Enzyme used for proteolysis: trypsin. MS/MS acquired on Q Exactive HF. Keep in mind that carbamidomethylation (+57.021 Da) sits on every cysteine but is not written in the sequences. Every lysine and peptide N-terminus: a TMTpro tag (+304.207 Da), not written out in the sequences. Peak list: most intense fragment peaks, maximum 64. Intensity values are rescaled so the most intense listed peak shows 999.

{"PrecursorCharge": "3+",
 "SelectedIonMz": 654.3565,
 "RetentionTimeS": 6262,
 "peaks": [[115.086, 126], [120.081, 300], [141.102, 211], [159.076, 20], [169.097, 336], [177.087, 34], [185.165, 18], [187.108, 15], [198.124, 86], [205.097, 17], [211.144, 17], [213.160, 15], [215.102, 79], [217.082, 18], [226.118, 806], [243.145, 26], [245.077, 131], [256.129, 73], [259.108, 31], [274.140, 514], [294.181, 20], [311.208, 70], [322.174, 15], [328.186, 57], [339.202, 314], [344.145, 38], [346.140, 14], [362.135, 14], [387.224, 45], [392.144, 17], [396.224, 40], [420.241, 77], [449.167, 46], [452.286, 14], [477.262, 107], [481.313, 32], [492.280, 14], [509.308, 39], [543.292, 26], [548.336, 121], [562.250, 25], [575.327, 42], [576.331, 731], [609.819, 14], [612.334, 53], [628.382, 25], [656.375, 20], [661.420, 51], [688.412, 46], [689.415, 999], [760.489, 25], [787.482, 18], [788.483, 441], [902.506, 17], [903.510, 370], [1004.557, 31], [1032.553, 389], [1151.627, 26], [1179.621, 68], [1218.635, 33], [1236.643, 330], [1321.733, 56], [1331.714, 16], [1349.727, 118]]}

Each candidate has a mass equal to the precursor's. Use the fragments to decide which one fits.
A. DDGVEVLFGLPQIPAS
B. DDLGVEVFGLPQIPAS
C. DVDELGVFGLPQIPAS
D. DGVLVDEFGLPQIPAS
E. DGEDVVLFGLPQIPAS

The answer is D. The b and y ion matches total 9 for A, 9 for B, 9 for C, 14 for D and 10 for E.

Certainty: near certain, 99%
Peak annotations:
- imm. F, 120.08
- int(PA-CO), 141.10
- y2-H2O, 159.08
- int(PA), 169.10
- y2, 177.09
- int(VL-CO), 185.17
- int(VD-CO), 187.11
- int(PQ-CO), 198.12
- int(FG), 205.10
- int(LP), 211.14
- int(VL), 213.16
- int(VD), 215.10
- int(DE-CO), 217.08
- int(PQ), 226.12
- int(DE), 245.08
- y3-H2O, 256.13
- y3, 274.14
- int(LVD), 328.19
- int(LPQ), 339.20
- int(VDE), 344.15
- y4, 387.22
- int(DEF), 392.14
- int(GLPQ), 396.22
- b1, 420.24
- int(DEFG), 449.17
- int(LPQI), 452.29
- b2, 477.26
- a3, 548.34
- b3, 576.33
- y6, 612.33
- a4, 661.42
- b4, 689.42
- a5, 760.49
- b5, 788.48
- b6, 903.51
- a7, 1004.56
- b7, 1032.55
- a8, 1151.63
- b8, 1179.62
- b9-H2O, 1218.64
- b9, 1236.64
- a10, 1321.73
- b10-H2O, 1331.71
- b10, 1349.73